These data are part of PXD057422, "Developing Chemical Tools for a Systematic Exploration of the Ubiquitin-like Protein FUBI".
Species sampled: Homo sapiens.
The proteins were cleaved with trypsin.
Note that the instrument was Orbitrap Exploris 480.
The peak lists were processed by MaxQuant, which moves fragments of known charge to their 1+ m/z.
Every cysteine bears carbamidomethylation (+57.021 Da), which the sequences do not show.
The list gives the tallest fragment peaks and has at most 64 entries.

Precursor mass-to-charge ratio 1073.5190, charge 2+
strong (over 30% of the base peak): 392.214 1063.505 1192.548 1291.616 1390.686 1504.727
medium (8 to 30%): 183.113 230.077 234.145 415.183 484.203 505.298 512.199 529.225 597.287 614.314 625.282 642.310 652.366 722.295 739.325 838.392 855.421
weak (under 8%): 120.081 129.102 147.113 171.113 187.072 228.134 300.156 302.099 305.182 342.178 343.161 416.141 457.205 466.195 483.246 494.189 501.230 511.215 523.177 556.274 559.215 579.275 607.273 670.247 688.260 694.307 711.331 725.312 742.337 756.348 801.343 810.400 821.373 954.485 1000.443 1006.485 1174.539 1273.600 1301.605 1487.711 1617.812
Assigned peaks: 147.113 (y1), 234.145 (y2), 305.182 (y3), 392.214 (y4), 505.298 (y5), 652.366 (y6), 1006.485 (y9), 1063.505 (y10), 1192.548 (y11), 1291.616 (y12), 1390.686 (y13), 1504.727 (y14), 1617.812 (y15), 171.113 (b2), 300.156 (b3), 415.183 (b4), 529.225 (b5), 642.310 (b6), 756.348 (b7), 855.421 (b8), 954.485 (b9), 129.102 (y1-18), 1174.539 (y11-18), 1273.600 (y12-18), 1487.711 (y14-17), 511.215 (b5-18), 512.199 (b5-17), 625.282 (b6-17), 739.325 (b7-17), 838.392 (b8-17), 501.230 (a5), 614.314 (a6), 187.072 (internal GE), 228.134 (internal NI), 230.077 (internal DN), 302.099 (internal GED), 342.178 (internal NIN), 343.161 (internal DNI), 416.141 (internal GEDN), 457.205 (internal DNIN), 120.081 (imm. F)
Peptide matches: {"LGEDNINVVEGN[Ammonia-loss]EQFISASK": "45%", "LGEDNINVVEGNEQ[Ammonia-loss]FISASK": "30%", "another sequence or form": "25%"}
These differ only in where the modification sits.